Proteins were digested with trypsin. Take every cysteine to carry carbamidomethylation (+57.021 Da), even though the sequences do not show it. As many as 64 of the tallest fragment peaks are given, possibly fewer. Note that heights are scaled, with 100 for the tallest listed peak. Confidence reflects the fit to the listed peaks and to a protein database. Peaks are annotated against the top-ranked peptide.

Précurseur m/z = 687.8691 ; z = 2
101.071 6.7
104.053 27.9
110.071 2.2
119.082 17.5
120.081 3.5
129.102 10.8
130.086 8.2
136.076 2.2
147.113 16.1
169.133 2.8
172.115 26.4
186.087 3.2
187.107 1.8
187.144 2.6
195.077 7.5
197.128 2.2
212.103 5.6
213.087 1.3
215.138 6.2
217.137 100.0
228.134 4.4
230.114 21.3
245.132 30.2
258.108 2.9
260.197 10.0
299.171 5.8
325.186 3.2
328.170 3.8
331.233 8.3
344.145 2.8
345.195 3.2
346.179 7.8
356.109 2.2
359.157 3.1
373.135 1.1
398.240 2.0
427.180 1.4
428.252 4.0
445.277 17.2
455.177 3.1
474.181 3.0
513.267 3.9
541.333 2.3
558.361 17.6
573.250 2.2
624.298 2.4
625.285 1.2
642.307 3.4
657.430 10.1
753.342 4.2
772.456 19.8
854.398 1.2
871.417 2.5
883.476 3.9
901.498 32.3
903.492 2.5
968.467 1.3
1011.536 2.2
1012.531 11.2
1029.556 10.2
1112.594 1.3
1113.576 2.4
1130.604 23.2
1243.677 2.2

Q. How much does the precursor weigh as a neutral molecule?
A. 1373.724 Da, obtained as 2 × (m/z − 1.00728).

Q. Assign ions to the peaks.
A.
ion	m/z
y1 +K	147.113
y2 +L	260.197
y3 +A	331.233
y4 +N	445.277
y5 +L	558.361
y6 +V	657.430
y7 +D	772.456
y8 +E	901.498
y9 +Q	1029.556
y10 +T	1130.604
y11 +L	1243.677
b2 +ML	245.132
b3 +T	346.179
y1-H2O	129.102
y1-NH3	130.086
y4-NH3	428.252
y5-NH3	541.333
y9-NH3	1012.531
y10-H2O	1112.594
y10-NH3	1113.576
b3-H2O	328.170
a2	217.137
int(NA)	186.087
int(LT-CO)	187.144
int(LT-H2O)	197.128
int(TQ-H2O)	212.103
int(LT)	215.138
int(LN)	228.134
int(TQ)	230.114
int(QE)	258.108
int(LNA)	299.171
int(EDV)	344.145
int(TQE)	359.157
int(QED)	373.135
int(VLNA)	398.240
int(TQED)	474.181
immonium Q	101.071
immonium M	104.053

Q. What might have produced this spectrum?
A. MLTQEDVLNALK [almost certain]

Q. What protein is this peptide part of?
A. Iron-sulfur cluster carrier protein (mrp, O24999, Helicobacter pylori), residues 1 to 12.